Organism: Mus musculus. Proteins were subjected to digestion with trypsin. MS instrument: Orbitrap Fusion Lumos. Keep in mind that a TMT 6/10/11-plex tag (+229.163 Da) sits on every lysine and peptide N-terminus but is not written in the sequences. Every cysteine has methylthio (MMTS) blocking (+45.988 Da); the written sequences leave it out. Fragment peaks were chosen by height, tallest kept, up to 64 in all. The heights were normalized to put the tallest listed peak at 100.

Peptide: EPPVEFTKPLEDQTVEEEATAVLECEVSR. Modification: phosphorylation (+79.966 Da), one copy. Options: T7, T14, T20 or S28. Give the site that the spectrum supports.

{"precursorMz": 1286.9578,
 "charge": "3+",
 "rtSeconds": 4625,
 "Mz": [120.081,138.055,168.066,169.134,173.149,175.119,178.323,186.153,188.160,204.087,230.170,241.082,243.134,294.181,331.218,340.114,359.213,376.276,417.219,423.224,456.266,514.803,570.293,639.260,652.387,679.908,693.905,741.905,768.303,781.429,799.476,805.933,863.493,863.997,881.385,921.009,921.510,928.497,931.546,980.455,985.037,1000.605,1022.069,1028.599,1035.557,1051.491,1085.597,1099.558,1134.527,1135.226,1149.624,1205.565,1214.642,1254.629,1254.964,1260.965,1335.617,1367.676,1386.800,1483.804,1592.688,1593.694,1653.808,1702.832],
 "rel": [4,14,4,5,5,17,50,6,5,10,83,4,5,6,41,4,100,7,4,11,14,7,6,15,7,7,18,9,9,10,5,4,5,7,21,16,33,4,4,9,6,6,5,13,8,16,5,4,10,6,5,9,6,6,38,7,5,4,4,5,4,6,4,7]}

So it is T20: EPPVEFTKPLEDQTVEEEAT(ph)AVLECEVSR. T20 accounts for b14++ at 1035.557 and b16++ at 1149.624, which T14 cannot do. Putting the modification on T20 matches y5 at 639.260, y7 at 881.385 and y9 at 1051.491; putting it on S28 does not. On the basis of b8++ at 693.905, b12++ at 921.009 and b14++ at 1035.557, the site that fits is T20, not T7.

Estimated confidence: 99%
Explained peaks:
| m/z | ion |
|---|---|
| 120.081 | immonium F |
| 175.119 | y1 |
| 230.170 | cleaved tag |
| 243.134 | internal-LE |
| 294.181 | internal-PPV |
| 331.218 | a1 |
| 359.213 | b1 |
| 423.224 | internal-PPVE |
| 456.266 | b2 |
| 570.293 | internal-PPVEF |
| 639.260 | y5 |
| 652.387 | b4 |
| 693.905 | b8++ |
| 768.303 | y6 |
| 781.429 | b5 |
| 863.493 | b11++ |
| 863.997 | b11++ 13C |
| 881.385 | y7 |
| 921.009 | b12++ |
| 921.510 | b12++ 13C |
| 928.497 | b6 |
| 931.546 | internal-PVEFTK |
| 980.455 | y8 |
| 985.037 | b13++ |
| 1035.557 | b14++ |
| 1051.491 | y9 |
| 1134.527 | y10-H3PO4 |
| 1149.624 | b16++ |
| 1205.565 | y11-H3PO4 |
| 1386.800 | b8 |
| 1592.688 | y14-H3PO4 |
| 1593.694 | y14-H3PO4 13C |